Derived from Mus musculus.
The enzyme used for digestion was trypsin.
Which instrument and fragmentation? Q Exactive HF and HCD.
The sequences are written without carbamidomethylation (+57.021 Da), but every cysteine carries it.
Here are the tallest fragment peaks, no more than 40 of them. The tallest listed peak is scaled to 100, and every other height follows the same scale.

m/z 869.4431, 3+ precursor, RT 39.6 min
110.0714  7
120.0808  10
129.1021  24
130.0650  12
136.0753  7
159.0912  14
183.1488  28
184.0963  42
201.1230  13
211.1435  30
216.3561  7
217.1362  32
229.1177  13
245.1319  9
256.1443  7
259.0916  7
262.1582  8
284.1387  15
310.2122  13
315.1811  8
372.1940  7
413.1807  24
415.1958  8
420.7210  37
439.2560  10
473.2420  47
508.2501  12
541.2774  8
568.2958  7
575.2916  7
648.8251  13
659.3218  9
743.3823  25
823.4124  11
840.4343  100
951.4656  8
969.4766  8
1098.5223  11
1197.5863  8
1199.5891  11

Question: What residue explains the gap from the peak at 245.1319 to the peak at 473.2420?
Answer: The spacing comes out at 228.1101. That corresponds to lysine (K) with succinylation, residue mass 228.1110.

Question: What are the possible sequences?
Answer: MLK(succ)WKPWEPLVEEPPANQWK
Est. probability: 98%

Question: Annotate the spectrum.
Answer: 129.1021 -> y1-H2O; 159.0912 -> imm W; 183.1488 -> PL-CO internal; 201.1230 -> VE-CO internal; 211.1435 -> PL internal; 217.1362 -> a2; 229.1177 -> VE internal; 245.1319 -> b2; 256.1443 -> PW-CO internal; 259.0916 -> EE internal; 284.1387 -> PW internal; 310.2122 -> PLV internal; 315.1811 -> y2-H2O; 372.1940 -> y6^2+; 413.1807 -> PWE internal; 415.1958 -> K(succ)W internal; 420.7210 -> y7^2+; 439.2560 -> EPLV internal; 473.2420 -> b3; 508.2501 -> PPANQ internal; 541.2774 -> KPWE internal; 568.2958 -> PLVEE internal; 575.2916 -> y4; 648.8251 -> b9^2+; 659.3218 -> b4; 743.3823 -> y6; 823.4124 -> y7-NH3; 840.4343 -> y7; 951.4656 -> y8-H2O; 969.4766 -> y8; 1098.5223 -> y9; 1197.5863 -> y10; 1199.5891 -> b8

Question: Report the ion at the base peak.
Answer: At m/z 840.4343 the ion is y7, which denotes the last 7 residues (PPANQWK), charge 1+.

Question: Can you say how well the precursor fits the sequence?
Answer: The m/z should be 869.4419 in theory, so the error is +1.4 ppm.